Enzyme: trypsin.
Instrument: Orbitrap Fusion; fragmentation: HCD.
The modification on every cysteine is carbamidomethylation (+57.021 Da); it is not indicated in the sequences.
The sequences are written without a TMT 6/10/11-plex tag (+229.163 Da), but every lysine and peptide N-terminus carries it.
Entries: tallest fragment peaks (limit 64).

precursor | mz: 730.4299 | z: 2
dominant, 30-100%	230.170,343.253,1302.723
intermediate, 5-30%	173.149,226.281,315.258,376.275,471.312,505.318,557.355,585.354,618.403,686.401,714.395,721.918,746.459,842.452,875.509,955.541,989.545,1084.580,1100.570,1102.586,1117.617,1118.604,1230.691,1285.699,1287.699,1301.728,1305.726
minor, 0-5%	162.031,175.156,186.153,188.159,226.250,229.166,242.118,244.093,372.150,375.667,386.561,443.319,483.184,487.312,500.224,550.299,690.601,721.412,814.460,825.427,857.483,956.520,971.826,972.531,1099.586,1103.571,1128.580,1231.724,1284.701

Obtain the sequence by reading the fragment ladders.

For the precursor at m/z 730.4299 in charge state 2+, the neutral mass is 1458.845 Da.

y ladder, starting at 19.018 for water plus a proton, read from the C-terminus:
y1 376.275: +357.257 = K(+229.16)
y2 505.318: +129.043 = E
y3 618.403: +113.085 = L/I
y4 746.459: +128.056 = Q
y5 875.509: +129.050 = E
y6 989.545: +114.036 = N
From the last y ion to the whole peptide (MH+): 470.31 = a gap, perhaps L/I + Q, after taking off the terminal +229.16

Stepping through the b ions from the N-terminus, beginning from a proton (1.007):
b1 343.253: +342.246 = L/I with the terminal +229.16
b2 471.312: +128.059 = Q
b3 585.354: +114.042 = N
b4 714.395: +129.041 = E
b5 842.452: +128.057 = Q
b6 955.541: +113.089 = L/I
b7 1084.580: +129.039 = E
From the end of the b ladder to the whole peptide (MH+, less water): 357.26 = K(+229.16)

Result: IQNEQLEK, 1458.845 Da (calculated). Caveat: nothing in these steps tells L from I.

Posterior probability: 0.99
Identified fragments: y1 (376.275); y2 (505.318); y3 (618.403); y4 (746.459); y5 (875.509); y6 (989.545); b1 (343.253); b2 (471.312); b3 (585.354); b4 (714.395); b5 (842.452); b6 (955.541); b7 (1084.580); y2-H2O (487.312); y5-H2O (857.483); y7-H2O (1099.586); y7-NH3 (1100.570); y7-H2O 2+ (550.299); b5-NH3 (825.427); a1 (315.258); a2 (443.319); a3 (557.355); a4 (686.401); a5 (814.460); precursor-NH3 2+ (721.918); int(NE) (244.093); int(QNE) (372.150); whole tag (230.170)